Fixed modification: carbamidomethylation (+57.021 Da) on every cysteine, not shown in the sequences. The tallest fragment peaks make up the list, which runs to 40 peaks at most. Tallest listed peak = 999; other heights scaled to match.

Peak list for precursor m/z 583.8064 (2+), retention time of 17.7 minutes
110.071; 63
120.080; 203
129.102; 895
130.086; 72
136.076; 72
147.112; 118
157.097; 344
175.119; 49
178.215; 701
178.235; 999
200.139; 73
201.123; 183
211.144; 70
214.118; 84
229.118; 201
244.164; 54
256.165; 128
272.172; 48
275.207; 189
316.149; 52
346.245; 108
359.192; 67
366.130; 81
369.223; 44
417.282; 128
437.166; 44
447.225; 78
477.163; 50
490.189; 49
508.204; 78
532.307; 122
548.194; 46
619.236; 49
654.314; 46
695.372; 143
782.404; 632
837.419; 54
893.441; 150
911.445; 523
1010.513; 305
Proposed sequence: GVVESYDAAKK
Chance of being right: 0.99
Elemental formula: C51H83N13O18
Precursor error: +0.3 ppm
Explained intensity: 63%
Bonds covered: 9 of 10
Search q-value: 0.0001
Precursor neutral mass: 1165.598 Da
Order not fixed by the main ion series: G1-V2
Peak labels: 147.11 = y1, 275.21 = y2, 346.25 = y3, 417.28 = y4, 532.31 = y5, 695.37 = y6, 782.40 = y7, 911.45 = y8, 1010.51 = y9, 157.10 = b2, 256.17 = b3, 130.09 = y1-NH3, 893.44 = y8-H2O, 447.23 = y8-H2O++, 129.10 = a2, 200.14 = internal AK, 201.12 = internal VE-CO, 229.12 = internal VE, 316.15 = internal VES, 366.13 = internal SYD, 437.17 = internal SYDA, 136.08 = imm. Y

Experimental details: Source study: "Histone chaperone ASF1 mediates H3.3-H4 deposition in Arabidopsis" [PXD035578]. The sample was obtained from Arabidopsis thaliana. Sample details: strain: Col-0; method: IP-MS, 140 min gradient, Orbitrap. Digestion enzyme: trypsin. Frag. method: HCD.